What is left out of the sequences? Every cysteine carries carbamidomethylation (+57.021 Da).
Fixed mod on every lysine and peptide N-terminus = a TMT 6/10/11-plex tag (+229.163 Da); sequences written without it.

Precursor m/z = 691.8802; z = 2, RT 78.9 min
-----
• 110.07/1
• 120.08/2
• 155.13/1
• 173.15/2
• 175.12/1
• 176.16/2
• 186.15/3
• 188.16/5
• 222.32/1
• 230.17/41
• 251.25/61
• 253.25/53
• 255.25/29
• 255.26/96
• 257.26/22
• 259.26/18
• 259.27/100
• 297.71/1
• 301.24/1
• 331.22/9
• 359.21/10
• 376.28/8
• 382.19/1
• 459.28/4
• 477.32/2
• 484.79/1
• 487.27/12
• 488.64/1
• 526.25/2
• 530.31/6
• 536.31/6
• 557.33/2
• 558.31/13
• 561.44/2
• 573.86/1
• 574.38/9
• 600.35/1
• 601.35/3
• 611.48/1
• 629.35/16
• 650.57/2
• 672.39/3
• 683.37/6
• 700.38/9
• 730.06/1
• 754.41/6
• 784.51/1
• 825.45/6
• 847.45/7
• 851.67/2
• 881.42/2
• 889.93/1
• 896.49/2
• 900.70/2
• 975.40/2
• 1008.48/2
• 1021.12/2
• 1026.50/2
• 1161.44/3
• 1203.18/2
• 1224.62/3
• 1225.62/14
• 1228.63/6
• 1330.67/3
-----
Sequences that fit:
  EQAAAFCK 0.99
PTMs: only the fixed ones | Elemental formula: C55[13C]8H101N13[15N]2O17S | Intensity explained: 26% | Cleavages seen: 7 of 7 | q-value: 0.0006 | Order taken from the database: none
Fragment assignments: 376.28 -> y1, 536.31 -> y2, 683.37 -> y3, 754.41 -> y4, 825.45 -> y5, 896.49 -> y6, 359.21 -> b1, 487.27 -> b2, 558.31 -> b3, 629.35 -> b4, 700.38 -> b5, 847.45 -> b6, 331.22 -> a1, 459.28 -> a2, 530.31 -> a3, 601.35 -> a4, 672.39 -> a5, 120.08 -> Imm-F, 230.17 -> intact tag

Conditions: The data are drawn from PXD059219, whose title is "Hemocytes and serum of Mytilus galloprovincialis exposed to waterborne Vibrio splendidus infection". The sample was obtained from Mytilus galloprovincialis. The sample: run type: fraction series; material: hemocytes; tmt mix: 5 control and 5 Vibrio splendidus infected pools; fraction: high pH fraction 5. Proteins were proteolysed with trypsin. Acquisition was done on LTQ Orbitrap Elite.